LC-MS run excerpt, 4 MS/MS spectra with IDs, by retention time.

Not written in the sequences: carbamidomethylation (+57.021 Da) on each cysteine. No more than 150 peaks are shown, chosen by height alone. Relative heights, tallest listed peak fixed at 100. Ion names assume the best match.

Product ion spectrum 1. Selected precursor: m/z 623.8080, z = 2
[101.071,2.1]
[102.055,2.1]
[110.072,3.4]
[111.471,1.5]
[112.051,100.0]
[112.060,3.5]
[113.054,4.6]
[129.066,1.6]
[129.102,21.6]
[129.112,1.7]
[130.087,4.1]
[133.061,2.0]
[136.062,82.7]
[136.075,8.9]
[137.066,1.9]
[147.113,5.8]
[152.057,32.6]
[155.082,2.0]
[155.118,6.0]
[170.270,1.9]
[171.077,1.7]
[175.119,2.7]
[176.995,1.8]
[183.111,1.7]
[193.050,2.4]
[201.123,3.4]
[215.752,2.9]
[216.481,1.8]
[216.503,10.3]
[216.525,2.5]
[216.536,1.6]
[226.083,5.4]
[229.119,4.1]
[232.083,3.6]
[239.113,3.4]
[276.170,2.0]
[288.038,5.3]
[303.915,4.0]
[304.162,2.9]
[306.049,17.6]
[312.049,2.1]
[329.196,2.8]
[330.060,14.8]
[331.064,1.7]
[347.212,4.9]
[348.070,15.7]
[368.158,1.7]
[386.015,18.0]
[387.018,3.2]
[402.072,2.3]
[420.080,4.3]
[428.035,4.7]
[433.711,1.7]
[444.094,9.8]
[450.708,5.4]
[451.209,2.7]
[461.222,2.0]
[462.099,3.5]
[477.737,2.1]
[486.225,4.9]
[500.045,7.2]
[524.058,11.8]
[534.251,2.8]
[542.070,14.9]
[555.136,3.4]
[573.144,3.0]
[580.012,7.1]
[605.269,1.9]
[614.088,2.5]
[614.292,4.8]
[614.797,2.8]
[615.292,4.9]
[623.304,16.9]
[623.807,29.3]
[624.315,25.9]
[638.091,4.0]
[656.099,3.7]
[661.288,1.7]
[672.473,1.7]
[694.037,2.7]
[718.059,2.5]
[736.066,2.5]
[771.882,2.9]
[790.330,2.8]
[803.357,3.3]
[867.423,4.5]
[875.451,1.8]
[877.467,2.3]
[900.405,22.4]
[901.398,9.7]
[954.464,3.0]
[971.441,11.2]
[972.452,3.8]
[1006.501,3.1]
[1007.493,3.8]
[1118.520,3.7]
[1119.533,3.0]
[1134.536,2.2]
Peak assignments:
E immonium: 102.055
R immonium: 129.112
y1: 175.119
b2: 276.170
y2: 304.162
b3-H2O: 329.196
b3: 347.212
y8++: 450.708
y8++ M+1: 451.209
y9++: 486.225
y4: 534.251
precursor-NH3++: 615.292
precursor++: 623.807
y7: 803.357
y8: 900.405
y9: 971.441
y9 M+1: 972.452
y10: 1118.520
y10 M+1: 1119.533
Likeliest peptide: KFAPGPDTEER
P(correct): 90%
Modified residues: none
Precursor mass error: +2.0 ppm
Share of listed intensity explained: 16%
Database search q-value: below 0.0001
Organism: Mus musculus

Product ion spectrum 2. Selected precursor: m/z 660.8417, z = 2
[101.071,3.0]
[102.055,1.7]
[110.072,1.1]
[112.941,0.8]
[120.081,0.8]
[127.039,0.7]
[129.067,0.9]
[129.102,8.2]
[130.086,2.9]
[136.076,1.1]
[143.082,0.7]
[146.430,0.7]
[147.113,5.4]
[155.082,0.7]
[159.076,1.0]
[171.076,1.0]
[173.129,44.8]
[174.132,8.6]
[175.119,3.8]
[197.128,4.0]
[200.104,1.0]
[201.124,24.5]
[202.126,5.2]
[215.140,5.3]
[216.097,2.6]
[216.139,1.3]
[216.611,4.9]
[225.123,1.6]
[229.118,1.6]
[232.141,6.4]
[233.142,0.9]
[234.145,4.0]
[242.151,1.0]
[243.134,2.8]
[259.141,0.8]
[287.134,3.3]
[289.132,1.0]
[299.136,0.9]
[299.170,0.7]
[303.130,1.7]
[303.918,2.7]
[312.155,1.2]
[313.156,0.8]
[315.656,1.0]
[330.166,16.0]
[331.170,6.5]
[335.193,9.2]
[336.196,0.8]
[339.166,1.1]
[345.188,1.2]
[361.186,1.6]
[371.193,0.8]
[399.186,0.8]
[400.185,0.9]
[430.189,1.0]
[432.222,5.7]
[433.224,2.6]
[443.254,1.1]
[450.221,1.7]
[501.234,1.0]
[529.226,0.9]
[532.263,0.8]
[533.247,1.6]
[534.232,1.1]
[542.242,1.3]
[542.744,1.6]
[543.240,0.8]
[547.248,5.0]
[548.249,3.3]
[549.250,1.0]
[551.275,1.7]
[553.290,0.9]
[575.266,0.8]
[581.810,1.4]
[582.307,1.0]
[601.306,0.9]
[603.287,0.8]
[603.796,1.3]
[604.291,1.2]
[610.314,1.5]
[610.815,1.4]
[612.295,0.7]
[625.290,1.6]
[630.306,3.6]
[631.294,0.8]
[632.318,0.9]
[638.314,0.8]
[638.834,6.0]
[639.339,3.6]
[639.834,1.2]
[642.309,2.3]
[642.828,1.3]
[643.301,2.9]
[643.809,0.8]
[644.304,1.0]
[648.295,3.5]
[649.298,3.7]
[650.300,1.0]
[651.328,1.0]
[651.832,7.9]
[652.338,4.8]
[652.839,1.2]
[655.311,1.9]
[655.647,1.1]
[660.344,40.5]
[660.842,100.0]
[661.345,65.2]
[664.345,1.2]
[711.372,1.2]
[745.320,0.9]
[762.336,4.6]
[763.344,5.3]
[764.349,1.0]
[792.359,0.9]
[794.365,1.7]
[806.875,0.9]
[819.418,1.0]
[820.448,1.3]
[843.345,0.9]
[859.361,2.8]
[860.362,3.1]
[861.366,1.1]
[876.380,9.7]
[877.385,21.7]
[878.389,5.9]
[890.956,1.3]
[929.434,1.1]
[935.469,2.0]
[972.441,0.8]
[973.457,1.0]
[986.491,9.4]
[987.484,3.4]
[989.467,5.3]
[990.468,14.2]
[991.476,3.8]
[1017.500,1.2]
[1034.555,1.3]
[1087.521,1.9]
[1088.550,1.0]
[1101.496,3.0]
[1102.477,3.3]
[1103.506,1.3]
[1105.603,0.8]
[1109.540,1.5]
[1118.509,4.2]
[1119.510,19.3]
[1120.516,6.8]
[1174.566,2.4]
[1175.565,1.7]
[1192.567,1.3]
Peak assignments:
y1-H2O: 129.102
y1-NH3: 130.086
y1: 147.113
b2: 159.076
b3: 216.097
y2: 234.145
a4: 259.141
b4: 287.134
y3: 335.193
y3 M+1: 336.196
y4: 450.221
b6: 501.234
y5-H2O: 533.247
y5-NH3: 534.232
y5: 551.275
y10++: 553.290
y11++: 581.810
y11++ M+1: 582.307
y12-H2O++: 601.306
y12++: 610.314
y12++ M+1: 610.815
precursor-H2O++: 651.832
precursor-H2O++ M+1: 652.338
precursor-H2O++ M+2: 652.839
precursor++: 660.842
precursor++ M+1: 661.345
y6: 664.345
y7: 820.448
y8: 935.469
b10: 986.491
y9: 1034.555
b11: 1087.521
y10-NH3: 1088.550
y10: 1105.603
b12: 1174.566
b12 M+1: 1175.565
Likeliest peptide: TGGAVDRLTDTSK
P(correct): 99%
Modified residues: none
Precursor mass error: +0.6 ppm
Share of listed intensity explained: 38%
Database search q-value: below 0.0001
Organism: Mus musculus
Another precursor seems to contribute: TVEINNTDAEGR, 2+, precursor 659.82. Ions: y1 175.119, b2 201.124, y2 232.141, b3 330.166, y3 361.186, y4 432.222, y5 547.248, y6 648.295, y7 762.336, y8 876.380, y9 989.467, y10 1118.509

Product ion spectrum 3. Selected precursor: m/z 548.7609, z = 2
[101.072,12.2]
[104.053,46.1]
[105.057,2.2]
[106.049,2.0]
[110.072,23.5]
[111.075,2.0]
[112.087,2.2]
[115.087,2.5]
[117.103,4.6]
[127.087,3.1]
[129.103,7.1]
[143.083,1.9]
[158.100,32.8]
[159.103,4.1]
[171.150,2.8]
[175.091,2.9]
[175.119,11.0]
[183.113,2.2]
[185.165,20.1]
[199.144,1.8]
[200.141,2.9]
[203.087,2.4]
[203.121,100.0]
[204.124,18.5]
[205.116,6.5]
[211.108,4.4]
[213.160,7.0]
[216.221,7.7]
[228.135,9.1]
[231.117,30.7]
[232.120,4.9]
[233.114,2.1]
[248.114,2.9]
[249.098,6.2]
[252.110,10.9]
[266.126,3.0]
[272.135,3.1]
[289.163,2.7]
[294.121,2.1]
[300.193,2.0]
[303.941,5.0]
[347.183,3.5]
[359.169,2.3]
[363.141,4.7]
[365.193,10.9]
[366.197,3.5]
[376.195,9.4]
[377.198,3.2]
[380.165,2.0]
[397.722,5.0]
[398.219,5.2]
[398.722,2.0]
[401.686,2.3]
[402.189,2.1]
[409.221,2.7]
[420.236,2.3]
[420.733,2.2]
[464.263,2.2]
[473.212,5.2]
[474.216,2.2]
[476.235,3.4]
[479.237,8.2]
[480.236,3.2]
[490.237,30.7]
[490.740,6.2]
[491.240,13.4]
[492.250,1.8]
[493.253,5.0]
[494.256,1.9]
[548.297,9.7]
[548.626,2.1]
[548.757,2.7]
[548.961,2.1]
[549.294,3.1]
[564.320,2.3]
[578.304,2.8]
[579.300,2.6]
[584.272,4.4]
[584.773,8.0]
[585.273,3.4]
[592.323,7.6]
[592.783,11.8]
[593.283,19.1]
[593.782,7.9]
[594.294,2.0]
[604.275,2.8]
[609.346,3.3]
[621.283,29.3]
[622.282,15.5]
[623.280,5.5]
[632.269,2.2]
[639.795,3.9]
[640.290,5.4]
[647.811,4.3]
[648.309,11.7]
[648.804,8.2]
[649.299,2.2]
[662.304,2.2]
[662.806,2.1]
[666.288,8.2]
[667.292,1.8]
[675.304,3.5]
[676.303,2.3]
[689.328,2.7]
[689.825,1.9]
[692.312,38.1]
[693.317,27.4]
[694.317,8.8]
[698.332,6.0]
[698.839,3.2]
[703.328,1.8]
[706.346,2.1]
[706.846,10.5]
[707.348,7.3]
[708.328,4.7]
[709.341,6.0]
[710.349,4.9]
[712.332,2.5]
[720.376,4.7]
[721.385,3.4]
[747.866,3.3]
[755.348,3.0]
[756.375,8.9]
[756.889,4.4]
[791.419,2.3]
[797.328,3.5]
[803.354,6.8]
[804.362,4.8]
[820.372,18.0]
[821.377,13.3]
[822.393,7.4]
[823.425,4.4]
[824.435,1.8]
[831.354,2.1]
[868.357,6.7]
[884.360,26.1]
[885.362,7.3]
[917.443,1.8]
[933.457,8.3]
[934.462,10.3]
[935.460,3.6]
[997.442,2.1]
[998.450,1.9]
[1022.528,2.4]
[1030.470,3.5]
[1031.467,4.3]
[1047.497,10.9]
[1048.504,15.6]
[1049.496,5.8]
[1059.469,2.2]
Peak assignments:
M immonium: 104.053
M immonium M+1: 105.057
R-NH3 immonium: 112.087
y1: 175.119
a2: 185.165
b2: 213.160
b3: 300.193
precursor++: 548.757
y5: 666.288
y5 M+1: 667.292
y6: 797.328
y7: 884.360
y7 M+1: 885.362
y8: 997.442
y8 M+1: 998.450
Likeliest peptide: VLSMTETCR
P(correct): 90%
Modified residues: only the fixed ones
Precursor mass error: +1.8 ppm
Share of listed intensity explained: 13%
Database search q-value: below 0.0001

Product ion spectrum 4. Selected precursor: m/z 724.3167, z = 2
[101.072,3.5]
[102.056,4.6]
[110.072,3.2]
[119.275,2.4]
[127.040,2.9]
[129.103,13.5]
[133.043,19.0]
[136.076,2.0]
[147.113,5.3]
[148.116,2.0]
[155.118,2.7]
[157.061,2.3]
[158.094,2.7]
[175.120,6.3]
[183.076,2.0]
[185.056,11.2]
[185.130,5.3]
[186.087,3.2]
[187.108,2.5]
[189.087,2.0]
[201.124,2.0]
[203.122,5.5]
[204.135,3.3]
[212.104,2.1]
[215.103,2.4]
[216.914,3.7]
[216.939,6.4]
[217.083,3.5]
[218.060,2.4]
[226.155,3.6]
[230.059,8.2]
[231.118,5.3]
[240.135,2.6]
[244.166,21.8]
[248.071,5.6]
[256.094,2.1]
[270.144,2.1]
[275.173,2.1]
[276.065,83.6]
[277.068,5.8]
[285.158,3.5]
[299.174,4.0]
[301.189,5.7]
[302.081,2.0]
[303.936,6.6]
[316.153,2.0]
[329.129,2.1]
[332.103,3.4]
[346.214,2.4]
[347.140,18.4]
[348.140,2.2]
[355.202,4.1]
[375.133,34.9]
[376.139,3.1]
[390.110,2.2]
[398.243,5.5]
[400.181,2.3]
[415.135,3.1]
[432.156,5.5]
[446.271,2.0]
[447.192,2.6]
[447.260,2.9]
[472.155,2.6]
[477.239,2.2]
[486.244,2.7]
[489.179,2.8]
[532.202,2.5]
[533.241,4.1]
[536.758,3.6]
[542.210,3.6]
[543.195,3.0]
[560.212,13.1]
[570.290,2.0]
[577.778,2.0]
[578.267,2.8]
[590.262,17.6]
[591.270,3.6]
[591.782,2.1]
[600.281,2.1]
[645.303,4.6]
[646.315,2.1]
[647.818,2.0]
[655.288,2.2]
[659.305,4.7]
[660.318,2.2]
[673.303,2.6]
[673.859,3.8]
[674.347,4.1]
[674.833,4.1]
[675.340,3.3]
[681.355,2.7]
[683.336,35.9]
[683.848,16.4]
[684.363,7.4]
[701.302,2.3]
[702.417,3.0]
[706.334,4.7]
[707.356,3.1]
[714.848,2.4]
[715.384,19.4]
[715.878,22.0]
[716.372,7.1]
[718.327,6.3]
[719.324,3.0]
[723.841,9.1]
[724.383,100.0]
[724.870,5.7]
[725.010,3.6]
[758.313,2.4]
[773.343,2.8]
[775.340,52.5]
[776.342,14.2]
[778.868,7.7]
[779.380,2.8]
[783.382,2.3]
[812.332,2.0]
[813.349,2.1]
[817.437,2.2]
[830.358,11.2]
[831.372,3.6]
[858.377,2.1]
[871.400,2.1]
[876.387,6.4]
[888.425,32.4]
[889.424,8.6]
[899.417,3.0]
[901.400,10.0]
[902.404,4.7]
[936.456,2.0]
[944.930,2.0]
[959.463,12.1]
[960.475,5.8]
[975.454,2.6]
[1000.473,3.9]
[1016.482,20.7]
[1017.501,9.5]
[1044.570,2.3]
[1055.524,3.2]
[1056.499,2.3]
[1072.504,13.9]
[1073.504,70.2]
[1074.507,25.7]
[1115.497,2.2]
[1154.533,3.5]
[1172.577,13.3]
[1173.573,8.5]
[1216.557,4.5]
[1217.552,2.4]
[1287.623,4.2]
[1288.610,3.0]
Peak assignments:
Q immonium: 101.072
E immonium: 102.056
y1-H2O: 129.103
a1: 133.043
y1: 147.113
internal GQ-CO: 158.094
internal AL: 185.130
internal GQ: 186.087
internal DV-CO: 187.108
internal DV: 215.103
internal GC: 218.060
y2-H2O: 226.155
y2: 244.166
a2: 248.071
b2: 276.065
b2 M+1: 277.068
internal VGGA: 285.158
internal LGQ: 299.174
a3: 347.140
a3 M+1: 348.140
y3-H2O: 355.202
b3: 375.133
b3 M+1: 376.139
b4: 432.156
b5: 489.179
y4: 533.241
b6-H2O: 542.210
b6: 560.212
y5: 590.262
y5 M+1: 591.270
a7: 645.303
b7-H2O: 655.288
b7: 673.303
y6-NH3: 701.302
y6: 718.327
y6 M+1: 719.324
y7-NH3: 758.313
y7: 775.340
y7 M+1: 776.342
b9: 858.377
y8-NH3: 871.400
y8: 888.425
y8 M+1: 889.424
y9: 959.463
y9 M+1: 960.475
y10: 1016.482
y11: 1073.504
y11 M+1: 1074.507
y12: 1172.577
y12 M+1: 1173.573
Likeliest peptide: CDVGGALGQGCEPK
P(correct): 99%
Modified residues: only the fixed ones
Precursor mass error: -3.0 ppm
Share of listed intensity explained: 52%
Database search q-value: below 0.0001
Organism: Mus musculus

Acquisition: Taxonomy: Mus musculus. Proximal and distal colonic epithelium of healthy wild-type mice were compared using a combined metabolomics, lipidomics and proteomics workflow. Each colon region was sampled from four mice in three biopsies each. The proteomics data are label-free. Conditions of this sample: genotype: wild type; health: healthy. Digest: trypsin. Recorded with HCD fragmentation (instrument: Q Exactive HF-X).